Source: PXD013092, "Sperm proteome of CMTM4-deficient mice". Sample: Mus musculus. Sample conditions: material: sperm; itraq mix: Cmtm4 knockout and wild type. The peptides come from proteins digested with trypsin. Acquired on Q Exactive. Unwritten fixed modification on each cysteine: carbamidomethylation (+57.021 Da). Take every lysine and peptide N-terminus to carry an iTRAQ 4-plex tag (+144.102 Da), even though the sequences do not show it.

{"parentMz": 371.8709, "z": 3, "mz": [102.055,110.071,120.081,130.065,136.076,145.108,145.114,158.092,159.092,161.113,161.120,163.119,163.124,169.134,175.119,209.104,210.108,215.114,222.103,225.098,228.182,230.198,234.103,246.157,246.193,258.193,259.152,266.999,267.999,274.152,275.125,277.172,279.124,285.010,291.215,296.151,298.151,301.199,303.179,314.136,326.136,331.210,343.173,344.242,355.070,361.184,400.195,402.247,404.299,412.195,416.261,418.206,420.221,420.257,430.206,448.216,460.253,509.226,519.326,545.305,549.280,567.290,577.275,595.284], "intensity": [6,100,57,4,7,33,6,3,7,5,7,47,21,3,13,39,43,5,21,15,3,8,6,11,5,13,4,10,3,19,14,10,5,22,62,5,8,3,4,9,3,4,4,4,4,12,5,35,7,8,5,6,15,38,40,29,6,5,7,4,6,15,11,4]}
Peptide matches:
1) ESSFVEK	0.99
Calculated monoisotopic mass: 1112.5957 Da
Mass error: -4.4 ppm
Matched intensity: 42%
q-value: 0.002
Neutral mass: 1112.591 Da
Order not fixed by the main ion series: none
Fragment assignments: 102.055 E immonium, 120.081 F immonium, 145.108 cleaved tag, 246.157 a1, 274.152 b1, 291.215 y1, 343.173 b2-H2O, 361.184 b2, 402.247 y2-H2O, 420.221 a3, 420.257 y2, 430.206 b3-H2O, 448.216 b3, 519.326 y3, 567.290 a4, 577.275 b4-H2O, 595.284 b4